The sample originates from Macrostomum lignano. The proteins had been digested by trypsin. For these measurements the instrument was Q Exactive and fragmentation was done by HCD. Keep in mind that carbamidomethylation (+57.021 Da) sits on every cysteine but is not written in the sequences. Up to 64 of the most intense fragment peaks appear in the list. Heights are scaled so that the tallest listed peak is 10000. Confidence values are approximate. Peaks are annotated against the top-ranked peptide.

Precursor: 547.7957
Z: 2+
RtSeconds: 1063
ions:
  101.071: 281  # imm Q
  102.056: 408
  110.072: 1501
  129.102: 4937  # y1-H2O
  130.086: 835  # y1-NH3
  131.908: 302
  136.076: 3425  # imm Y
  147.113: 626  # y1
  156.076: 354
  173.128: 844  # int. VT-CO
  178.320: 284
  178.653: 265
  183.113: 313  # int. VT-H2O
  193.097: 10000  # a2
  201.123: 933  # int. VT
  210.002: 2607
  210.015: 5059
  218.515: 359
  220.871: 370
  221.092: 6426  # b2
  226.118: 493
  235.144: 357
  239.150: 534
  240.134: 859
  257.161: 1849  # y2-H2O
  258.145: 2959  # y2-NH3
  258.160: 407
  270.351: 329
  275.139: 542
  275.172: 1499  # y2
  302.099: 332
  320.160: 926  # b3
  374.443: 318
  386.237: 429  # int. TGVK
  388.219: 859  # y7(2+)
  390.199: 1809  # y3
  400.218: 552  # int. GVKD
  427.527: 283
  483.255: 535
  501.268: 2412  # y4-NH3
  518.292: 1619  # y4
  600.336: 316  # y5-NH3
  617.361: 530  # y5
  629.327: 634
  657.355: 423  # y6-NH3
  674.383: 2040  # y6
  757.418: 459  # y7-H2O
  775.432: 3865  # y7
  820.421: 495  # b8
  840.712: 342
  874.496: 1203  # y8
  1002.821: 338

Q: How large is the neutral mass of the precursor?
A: The m/z less the proton mass (1.00728), all multiplied by 2, is 1093.577 Da.

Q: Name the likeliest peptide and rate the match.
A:
* GYVTGVKDQK (99%)

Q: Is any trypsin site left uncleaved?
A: Missed cleavage count: 1; located after K7.

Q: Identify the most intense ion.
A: The annotation at m/z 193.097 is a2, which stands for the first 2 residues (GY), charge 1+, minus CO.

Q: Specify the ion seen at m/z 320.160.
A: Peak at m/z 320.160, assigned b3: the first 3 residues (GYV), charge 1+.

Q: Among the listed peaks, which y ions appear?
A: y1, y2, y3, y4, y5, y6, y7 and y8.